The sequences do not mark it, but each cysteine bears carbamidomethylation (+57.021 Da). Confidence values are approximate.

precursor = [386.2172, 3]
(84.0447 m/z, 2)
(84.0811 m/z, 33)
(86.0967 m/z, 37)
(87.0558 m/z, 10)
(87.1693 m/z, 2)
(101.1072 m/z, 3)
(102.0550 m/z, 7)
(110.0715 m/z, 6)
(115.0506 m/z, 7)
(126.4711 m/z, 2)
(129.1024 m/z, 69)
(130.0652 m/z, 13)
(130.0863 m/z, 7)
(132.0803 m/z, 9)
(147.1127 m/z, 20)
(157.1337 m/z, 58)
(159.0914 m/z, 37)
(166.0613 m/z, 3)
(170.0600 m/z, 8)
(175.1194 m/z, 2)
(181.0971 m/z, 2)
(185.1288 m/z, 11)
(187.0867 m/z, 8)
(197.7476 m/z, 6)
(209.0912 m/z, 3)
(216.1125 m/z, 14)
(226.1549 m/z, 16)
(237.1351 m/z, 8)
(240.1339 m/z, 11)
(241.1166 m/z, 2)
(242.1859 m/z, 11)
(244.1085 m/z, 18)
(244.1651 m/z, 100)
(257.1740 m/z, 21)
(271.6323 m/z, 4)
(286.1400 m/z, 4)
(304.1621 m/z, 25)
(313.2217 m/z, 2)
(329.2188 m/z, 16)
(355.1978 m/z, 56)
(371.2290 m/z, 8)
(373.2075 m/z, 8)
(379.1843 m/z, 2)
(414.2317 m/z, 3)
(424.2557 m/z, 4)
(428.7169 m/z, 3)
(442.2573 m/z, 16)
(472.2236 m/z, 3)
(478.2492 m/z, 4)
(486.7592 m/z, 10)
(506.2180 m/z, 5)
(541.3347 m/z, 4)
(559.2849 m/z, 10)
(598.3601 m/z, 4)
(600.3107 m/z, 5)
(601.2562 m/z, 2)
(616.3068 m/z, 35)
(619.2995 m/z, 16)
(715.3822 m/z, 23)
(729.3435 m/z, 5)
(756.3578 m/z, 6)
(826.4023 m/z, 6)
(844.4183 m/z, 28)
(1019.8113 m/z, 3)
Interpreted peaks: imm. E-H2O at 84.04 | imm. K-NH3 at 84.08 | imm. L/I at 86.10 | imm. K at 101.11 | imm. E at 102.06 | y1-H2O at 129.10 | y1-NH3 at 130.09 | y1 at 147.11 | a2 at 157.13 | imm. W at 159.09 | b2 at 185.13 | int. GW-CO at 216.11 | y2-H2O at 226.15 | int. LK at 242.19 | int. GW at 244.11 | y2 at 244.17 | y4-NH3++ at 271.63 | int. EVG at 286.14 | b3 at 313.22 | y3-H2O at 355.20 | int. LKE at 371.23 | y3 at 373.21 | int. KEVG at 414.23 | b4-H2O at 424.26 | y8-NH3++ at 478.25 | y8++ at 486.76 | b5 at 541.33 | y4 at 559.28 | b6 at 598.36 | y5 at 616.31 | y6 at 715.38 | y7-H2O at 826.40 | y7 at 844.42
Possible identities:
#1 ALKEVGWEPK: 0.99
Molecular formula: C54H85N13O15
Monoisotopic mass: 1155.6288 Da
Error: +0.8 ppm
Share of listed intensity explained: 74%
Precursor neutral mass: 1155.630 Da

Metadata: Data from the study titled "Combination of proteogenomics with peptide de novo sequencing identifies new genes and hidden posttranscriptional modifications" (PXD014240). Taxon: Sordaria macrospora. Sample details: strain: R19027 (wild type); genotype: wild type; genome: PRJNA391581; material: mycelium; time: 7 days; medium: BMM liquid medium; method: trypsin digestion, pH 8. Proteolysis was carried out with trypsin.